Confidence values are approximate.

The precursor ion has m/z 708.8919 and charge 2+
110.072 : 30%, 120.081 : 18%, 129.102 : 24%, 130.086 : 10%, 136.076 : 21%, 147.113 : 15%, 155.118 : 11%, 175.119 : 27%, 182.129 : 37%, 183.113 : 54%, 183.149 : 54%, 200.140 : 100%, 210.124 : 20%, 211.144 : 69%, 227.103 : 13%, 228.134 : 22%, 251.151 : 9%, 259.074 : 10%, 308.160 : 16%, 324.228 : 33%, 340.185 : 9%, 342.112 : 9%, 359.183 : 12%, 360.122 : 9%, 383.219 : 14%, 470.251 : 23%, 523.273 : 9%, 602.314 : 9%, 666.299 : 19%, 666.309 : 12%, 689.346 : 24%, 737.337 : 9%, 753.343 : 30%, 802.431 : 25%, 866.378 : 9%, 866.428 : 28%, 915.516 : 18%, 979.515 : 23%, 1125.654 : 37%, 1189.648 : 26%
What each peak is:
129.102  y1-H2O
130.086  y1-NH3
147.113  y1
200.140  a2
210.124  b2-H2O
228.134  b2
308.160  b3-NH3
324.228  int PLI
602.314  y6-CH4SO
666.309  y6
689.346  y7-CH4SO
753.343  y7
802.431  y8-CH4SO
866.428  y8
915.516  y9-CH4SO
979.515  y9
1125.654  y11-CH4SO
1189.648  y11
Best match: QVPLIISTGM(+15.99)VDK 99%
Modified residues: oxidation on M10
Formula: C62H109N15O20S
Monoisotopic mass: 1415.7694 Da
Precursor mass error: -0.1 ppm
Cleavages seen: 6 of 12
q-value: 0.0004
Species: Spodoptera frugiperda
Precursor neutral mass: 1415.769 Da
Residues whose order the peaks leave open: Q1-V2, P3-L4, T8-D12

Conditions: Species in the dataset: Spodoptera frugiperda and Trichoplusia ni. Sample details: strain: Sf21; material: cells; extract: tryptic peptides, high pH reversed-phase prefractionated; method: MaxQuant Andromeda peak list, HCD FTMS. The proteins were cleaved with trypsin. Fragments with a clear isotope pattern were recalculated as singly charged ions.